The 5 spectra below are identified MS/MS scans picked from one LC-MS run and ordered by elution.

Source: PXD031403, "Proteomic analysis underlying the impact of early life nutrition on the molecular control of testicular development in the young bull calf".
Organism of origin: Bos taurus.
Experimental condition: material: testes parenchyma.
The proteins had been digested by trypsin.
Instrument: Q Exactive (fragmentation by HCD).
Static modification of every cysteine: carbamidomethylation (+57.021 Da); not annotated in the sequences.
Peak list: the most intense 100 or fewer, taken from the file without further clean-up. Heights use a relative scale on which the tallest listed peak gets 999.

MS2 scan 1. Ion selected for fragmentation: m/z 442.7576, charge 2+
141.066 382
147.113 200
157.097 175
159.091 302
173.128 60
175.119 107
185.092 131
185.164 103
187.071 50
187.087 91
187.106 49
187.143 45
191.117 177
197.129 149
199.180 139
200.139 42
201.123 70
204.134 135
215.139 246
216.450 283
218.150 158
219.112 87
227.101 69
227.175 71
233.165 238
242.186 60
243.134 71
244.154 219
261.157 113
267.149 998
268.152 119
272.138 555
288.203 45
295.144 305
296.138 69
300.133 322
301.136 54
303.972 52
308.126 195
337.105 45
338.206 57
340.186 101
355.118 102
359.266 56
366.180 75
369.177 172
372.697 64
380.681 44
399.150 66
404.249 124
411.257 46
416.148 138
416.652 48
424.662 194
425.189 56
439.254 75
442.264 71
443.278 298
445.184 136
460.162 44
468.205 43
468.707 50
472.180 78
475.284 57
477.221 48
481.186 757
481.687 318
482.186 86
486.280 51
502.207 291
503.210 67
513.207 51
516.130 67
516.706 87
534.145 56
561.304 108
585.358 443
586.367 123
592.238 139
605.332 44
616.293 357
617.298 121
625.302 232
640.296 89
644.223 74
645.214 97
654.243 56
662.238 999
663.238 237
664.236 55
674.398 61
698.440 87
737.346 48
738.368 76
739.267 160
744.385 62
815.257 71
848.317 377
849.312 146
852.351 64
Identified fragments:
147.113 → y1 +K
359.266 → y3 +LV
585.358 → y5 +PE
698.440 → y6 +I
187.071 → b2 +AD
Shortlist: {"ADIPELVK": 0.90}
Explained intensity: 6%
Precursor neutral mass: 883.501 Da

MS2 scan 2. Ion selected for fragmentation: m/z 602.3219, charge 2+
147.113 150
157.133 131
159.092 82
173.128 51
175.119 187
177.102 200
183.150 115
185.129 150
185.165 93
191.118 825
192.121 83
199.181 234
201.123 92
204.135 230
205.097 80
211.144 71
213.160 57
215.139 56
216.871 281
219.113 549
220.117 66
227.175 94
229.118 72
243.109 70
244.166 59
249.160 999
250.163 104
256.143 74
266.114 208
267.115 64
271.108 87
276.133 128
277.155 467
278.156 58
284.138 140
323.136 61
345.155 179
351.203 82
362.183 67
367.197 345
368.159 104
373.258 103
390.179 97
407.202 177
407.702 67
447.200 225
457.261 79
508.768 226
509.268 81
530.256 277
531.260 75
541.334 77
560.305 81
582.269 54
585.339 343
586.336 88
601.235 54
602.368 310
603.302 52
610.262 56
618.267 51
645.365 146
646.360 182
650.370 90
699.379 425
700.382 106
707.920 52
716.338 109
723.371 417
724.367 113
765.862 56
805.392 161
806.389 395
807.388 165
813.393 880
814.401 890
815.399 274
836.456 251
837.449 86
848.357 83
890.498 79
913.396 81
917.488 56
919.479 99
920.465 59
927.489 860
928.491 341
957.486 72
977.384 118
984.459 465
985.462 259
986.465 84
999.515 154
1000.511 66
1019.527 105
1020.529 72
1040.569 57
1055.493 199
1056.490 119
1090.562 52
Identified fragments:
175.119 → y1 +R
373.258 → y3 +VV
585.339 → y5 +PD
699.379 → y6 +N
814.401 → y7 +D
927.489 → y8 +L
1040.569 → y9 +L
277.155 → b2 +YL
249.160 → a2
250.163 → a2 M+1
278.156 → b2 M+1
700.382 → y6 M+1
815.399 → y7 M+1
928.491 → y8 M+1
Shortlist: {"YLLDNPDVVR": 0.99}
Explained intensity: 29%
Precursor neutral mass: 1202.629 Da
Probable second peptide in the scan: FAGNPWYYGK/2 at m/z 601.78, with y1 147.113, y2 204.135, b2 219.113, b3 276.133, y3 367.197, b4 390.179, y5 716.338, y6 813.393, y8 984.459, y9 1055.493

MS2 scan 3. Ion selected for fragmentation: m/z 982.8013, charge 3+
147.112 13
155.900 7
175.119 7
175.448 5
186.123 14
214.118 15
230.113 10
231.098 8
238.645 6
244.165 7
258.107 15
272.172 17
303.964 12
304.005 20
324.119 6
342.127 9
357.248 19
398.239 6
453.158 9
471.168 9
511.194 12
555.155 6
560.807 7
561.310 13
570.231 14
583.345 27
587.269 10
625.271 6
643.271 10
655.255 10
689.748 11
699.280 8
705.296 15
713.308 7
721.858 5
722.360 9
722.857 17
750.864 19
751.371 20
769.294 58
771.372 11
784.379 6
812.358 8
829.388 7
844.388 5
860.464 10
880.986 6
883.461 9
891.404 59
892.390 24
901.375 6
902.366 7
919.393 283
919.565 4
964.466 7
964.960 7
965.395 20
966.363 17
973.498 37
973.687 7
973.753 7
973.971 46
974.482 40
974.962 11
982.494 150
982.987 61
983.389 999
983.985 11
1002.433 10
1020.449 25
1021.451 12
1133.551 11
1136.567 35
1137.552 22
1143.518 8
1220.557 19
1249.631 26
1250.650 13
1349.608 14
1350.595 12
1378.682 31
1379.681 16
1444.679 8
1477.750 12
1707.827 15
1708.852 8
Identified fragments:
147.112 → y1 +K
891.404 → y8
1020.449 → y9 +E
1133.551 → y10 +I
1220.557 → y11 +S
1349.608 → y12 +E
214.118 → b2 +NV
398.239 → b4 +IA
784.379 → b7 +EQE
883.461 → b8 +V
1143.518 → b10 +ME
1002.433 → y9-H2O
1708.852 → b15-H2O
186.123 → a2
1021.451 → y9 M+1
Shortlist: {"NVIAEQEVMEINQVESIEPSENETSK": 0.90}
Explained intensity: 9%
Precursor neutral mass: 2945.382 Da
Probable second peptide in the scan: QETEVELYNEFPEPIK/2 at m/z 982.98, with b2 258.107, y3 357.248, y5 583.345, b5 587.269, b7 829.388, y8 973.498, y9 1136.567, y11 1378.682, y12 1477.750

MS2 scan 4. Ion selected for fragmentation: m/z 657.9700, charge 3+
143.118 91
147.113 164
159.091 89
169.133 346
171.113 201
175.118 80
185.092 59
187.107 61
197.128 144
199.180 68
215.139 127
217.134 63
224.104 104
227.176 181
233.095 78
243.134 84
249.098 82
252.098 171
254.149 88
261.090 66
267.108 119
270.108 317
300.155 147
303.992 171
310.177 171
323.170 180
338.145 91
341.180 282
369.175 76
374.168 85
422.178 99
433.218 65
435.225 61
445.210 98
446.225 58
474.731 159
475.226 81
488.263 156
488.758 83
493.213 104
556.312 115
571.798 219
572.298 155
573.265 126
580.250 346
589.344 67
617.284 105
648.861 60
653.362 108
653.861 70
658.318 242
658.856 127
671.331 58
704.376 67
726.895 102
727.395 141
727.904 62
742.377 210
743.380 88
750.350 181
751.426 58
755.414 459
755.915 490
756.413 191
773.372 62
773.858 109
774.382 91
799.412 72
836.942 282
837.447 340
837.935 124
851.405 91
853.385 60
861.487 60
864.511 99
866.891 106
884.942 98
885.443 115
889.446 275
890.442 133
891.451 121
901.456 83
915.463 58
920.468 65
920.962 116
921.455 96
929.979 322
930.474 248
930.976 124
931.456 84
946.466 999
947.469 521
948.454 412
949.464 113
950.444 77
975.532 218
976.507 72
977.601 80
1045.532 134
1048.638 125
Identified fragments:
175.118 → y1 +R
422.178 → y3 +SC
493.213 → y4 +A
580.250 → y5 +S
750.350 → y7 +GI
851.405 → y8 +T
948.454 → y9 +P
474.731 → y9(2+)
261.090 → b2 +EM
773.858 → y15-H2O(2+)
233.095 → a2
949.464 → y9 M+1
Shortlist: {"EMFPFEAATPTGISASCR": 0.90}
Explained intensity: 12%
Precursor neutral mass: 1970.888 Da
Probable second peptide in the scan: DGPVGFADFVYK/2 at m/z 657.82, with y1 147.113, b3 270.108, y2 310.177, b4 369.175, y4 556.312, b6 573.265, y6 742.377, y7 889.446, y8 946.466, y9 1045.532

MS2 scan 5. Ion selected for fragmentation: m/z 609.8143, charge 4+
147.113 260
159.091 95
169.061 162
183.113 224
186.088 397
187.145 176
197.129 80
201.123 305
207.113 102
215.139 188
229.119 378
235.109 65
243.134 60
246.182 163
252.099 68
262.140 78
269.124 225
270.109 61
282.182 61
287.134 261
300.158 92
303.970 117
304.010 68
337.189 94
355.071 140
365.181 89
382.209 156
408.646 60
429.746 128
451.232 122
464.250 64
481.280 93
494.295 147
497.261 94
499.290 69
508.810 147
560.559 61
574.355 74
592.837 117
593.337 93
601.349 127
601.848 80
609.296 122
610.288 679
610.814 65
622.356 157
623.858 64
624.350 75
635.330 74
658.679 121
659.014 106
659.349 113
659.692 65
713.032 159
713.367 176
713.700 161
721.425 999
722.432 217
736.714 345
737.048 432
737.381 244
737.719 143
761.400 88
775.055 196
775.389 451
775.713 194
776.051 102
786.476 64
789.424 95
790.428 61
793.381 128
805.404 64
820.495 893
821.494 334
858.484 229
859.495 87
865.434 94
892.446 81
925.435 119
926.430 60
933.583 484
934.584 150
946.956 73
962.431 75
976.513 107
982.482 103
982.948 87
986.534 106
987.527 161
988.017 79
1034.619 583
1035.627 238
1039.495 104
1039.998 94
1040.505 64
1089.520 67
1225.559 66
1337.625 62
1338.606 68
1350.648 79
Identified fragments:
147.113 → y1 +K
246.182 → y2 +V
574.355 → y5 +SQI
721.425 → y6 +F
858.484 → y7 +H
429.746 → y7(2+)
986.534 → y8 +Q
623.858 → y10(2+) +FI
497.261 → y12(3+) +QD
987.527 → y16(2+)
658.679 → y16(3+)
713.032 → y17(3+) +Y
736.714 → y18(3+) +A
775.055 → y19(3+) +D
229.119 → b2 +LD
300.158 → b3 +A
1337.625 → b11
1039.495 → b17(2+)
201.123 → a2
659.014 → y16(3+) M+1
659.349 → y16(3+) M+2
713.367 → y17(3+) M+1
713.700 → y17(3+) M+2
722.432 → y6 M+1
737.048 → y18(3+) M+1
737.381 → y18(3+) M+2
737.719 → y18(3+) M+3
775.389 → y19(3+) M+1
859.495 → y7 M+1
1039.998 → b17(2+) M+1
1040.505 → b17(2+) M+2
Shortlist: {"LDAYAQERQDFIQHFSQIVK": 0.99}
Explained intensity: 39%
Precursor neutral mass: 2435.228 Da
Probable second peptide in the scan: GQTLVVQFTVK/2 at m/z 610.36, with b2 186.088, b3 287.134, y4 494.295, b5 499.290, y5 622.356, y7 820.495, y8 933.583, y9 1034.619